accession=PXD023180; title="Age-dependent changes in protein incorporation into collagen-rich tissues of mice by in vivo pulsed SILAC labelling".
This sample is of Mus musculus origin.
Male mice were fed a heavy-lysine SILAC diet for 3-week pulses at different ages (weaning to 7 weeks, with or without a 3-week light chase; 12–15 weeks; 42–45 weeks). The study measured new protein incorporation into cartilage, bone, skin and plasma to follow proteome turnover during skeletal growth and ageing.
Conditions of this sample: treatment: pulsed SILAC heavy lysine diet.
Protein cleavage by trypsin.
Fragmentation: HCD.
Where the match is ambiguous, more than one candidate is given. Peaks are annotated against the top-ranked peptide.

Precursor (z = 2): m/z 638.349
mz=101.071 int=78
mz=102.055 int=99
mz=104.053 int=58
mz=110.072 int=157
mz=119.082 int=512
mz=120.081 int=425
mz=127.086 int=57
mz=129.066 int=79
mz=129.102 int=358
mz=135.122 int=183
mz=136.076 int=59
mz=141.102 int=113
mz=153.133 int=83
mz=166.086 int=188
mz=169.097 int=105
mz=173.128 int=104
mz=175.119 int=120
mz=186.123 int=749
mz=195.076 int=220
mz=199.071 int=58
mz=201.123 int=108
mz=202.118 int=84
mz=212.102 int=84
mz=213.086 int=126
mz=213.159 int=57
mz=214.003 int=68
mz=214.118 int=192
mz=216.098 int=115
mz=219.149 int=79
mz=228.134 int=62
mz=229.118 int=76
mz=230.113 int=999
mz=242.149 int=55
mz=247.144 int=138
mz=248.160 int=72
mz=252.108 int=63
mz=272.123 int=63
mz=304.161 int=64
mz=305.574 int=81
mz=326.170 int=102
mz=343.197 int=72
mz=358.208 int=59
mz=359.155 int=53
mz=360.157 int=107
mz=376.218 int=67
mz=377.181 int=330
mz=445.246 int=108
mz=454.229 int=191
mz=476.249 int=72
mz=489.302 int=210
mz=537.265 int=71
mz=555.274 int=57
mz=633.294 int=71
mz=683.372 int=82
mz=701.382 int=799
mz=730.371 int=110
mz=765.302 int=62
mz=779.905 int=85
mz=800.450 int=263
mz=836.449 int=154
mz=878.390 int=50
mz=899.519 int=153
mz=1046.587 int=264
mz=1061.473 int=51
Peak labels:
101.071 → immonium Q
120.081 → immonium F
129.102 → y1-H2O
201.123 → int. DL-CO
202.118 → a2
212.102 → b2-H2O
213.086 → b2-NH3
219.149 → int. FV-CO
229.118 → int. DL
230.113 → b2
242.149 → int. LQ
247.144 → int. FV
248.160 → y2
326.170 → int. PDL
343.197 → int. LQT
358.208 → y3-H2O
360.157 → b3-NH3
376.218 → y3
377.181 → b3
454.229 → int. PDLQ
476.249 → b4
489.302 → y4
555.274 → int. PDLQT
683.372 → y6-H2O
701.382 → y6
800.450 → y7
899.519 → y8
1046.587 → y9
Possible peptides: {"TQFVVPDLQTK": "99%"}
Modified residues: none; Monoisotopic mass: 1274.6871 Da; Intensity explained: 55%; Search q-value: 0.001; Source protein: Titin (Ttn, A2ASS6); Taxon: Mus musculus; Precursor neutral mass: 1274.683 Da; Cleavage: one end was not made by the enzyme